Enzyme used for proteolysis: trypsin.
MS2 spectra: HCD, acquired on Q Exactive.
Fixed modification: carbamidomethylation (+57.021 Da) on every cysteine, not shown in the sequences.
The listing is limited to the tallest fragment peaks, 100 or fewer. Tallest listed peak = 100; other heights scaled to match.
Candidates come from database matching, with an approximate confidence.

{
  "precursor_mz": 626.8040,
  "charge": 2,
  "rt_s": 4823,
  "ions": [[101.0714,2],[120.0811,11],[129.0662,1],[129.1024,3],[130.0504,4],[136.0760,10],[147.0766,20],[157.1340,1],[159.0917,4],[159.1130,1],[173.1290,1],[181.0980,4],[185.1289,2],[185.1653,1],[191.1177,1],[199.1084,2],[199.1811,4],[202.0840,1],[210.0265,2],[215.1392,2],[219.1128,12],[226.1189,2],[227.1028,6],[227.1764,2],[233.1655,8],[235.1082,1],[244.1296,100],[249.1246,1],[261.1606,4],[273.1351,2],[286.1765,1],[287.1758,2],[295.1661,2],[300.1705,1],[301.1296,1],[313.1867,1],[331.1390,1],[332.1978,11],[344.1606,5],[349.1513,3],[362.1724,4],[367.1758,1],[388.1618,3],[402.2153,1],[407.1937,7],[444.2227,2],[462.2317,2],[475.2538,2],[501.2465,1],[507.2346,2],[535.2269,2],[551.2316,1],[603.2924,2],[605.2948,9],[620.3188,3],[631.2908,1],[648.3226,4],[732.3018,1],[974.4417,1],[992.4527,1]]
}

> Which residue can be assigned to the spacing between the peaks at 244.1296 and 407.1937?
They sit 163.0641 apart, and that matches tyrosine (Y) (residue mass 163.0633).

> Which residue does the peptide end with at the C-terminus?
Glutamine (Q)

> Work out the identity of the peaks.
147.0766,y1
244.1296,y2
407.1937,y3
605.2948,y5
992.4527,y8
261.1606,b2
462.2317,b4
648.3226,b5
129.0662,y1-H2O
130.0504,y1-NH3
226.1189,y2-H2O
227.1028,y2-NH3
974.4417,y8-H2O
444.2227,b4-H2O
631.2908,b5-NH3
233.1655,a2
620.3188,a5
181.0980,int(PT-H2O)
199.1084,int(PT)
202.0840,int(SN)
235.1082,int(FS)
273.1351,int(NW-CO)
301.1296,int(NW)
331.1390,int(FSN-H2O)
344.1606,int(PTY-H2O)
349.1513,int(FSN)
362.1724,int(PTY)
388.1618,int(SNW)
101.0714,Imm-Q
120.0811,Imm-F
136.0760,Imm-Y
159.0917,Imm-W

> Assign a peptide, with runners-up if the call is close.
IFSNWPTYPQ
P(correct): 99%
Other contenders: none

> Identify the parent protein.
Thioredoxin domain-containing protein (AXG93_17s1020, A0A176VHX6), residues 220 to 229.

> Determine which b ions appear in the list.
b2, b4 and b5.